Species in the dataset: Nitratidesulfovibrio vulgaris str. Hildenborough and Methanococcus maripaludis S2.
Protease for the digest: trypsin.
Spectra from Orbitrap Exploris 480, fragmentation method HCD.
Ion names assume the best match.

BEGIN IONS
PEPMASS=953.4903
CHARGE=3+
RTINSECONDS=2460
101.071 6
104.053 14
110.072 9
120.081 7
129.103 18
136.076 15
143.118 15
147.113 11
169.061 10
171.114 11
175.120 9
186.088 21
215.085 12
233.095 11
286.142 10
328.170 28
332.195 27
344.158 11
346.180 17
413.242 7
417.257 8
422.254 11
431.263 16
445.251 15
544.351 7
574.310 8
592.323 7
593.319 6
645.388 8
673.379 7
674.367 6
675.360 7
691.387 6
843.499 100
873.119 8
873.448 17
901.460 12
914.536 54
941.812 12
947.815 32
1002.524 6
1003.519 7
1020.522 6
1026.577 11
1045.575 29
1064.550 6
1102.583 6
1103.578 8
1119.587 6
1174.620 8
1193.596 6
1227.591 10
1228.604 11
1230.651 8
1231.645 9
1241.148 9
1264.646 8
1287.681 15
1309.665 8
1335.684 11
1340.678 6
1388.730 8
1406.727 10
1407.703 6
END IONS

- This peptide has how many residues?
  The peptide is 27 residues long.

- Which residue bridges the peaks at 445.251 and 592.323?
  Between the peaks lies a gap of 147.072, matching phenylalanine (F), for which the residue mass is 147.068.

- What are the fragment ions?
  147.113 (y1), 332.195 (y3), 431.263 (y4), 544.351 (y5), 645.388 (y6), 843.499 (y8), 422.254 (y8(2+)), 914.536 (y9), 1045.575 (y10), 1230.651 (y12), 1287.681 (y13), 1388.730 (y14), 233.095 (b2), 346.180 (b3), 445.251 (b4), 592.323 (b5), 691.387 (b6), 1020.522 (b9), 1119.587 (b10), 129.103 (y1-H2O), 413.242 (y8-H2O(2+)), 215.085 (b2-H2O), 328.170 (b3-H2O), 574.310 (b5-H2O), 673.379 (b6-H2O), 901.460 (b8-H2O), 1002.524 (b9-H2O), 1264.646 (b11-H2O), 417.257 (a4), 947.815 (parent-NH3(3+)), 186.088 (int(GQ)), 344.158 (int(TGGQ)), 101.071 (imm(Q)), 104.053 (imm(M)), 120.081 (imm(F)), 136.076 (imm(Y)), 1003.519 (b9-H2O 13C), 1231.645 (y12 13C)

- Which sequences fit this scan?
  MTIVFVNNTVYGMTGGQMAPTTLVGQK, firm

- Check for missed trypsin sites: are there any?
  It has none.

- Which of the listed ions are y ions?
  y1, y3, y4, y5, y6, y8, y9, y10, y12, y13 and y14.

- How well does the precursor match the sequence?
  Taking 953.4798 as the calculated m/z, the error equals +11.0 ppm.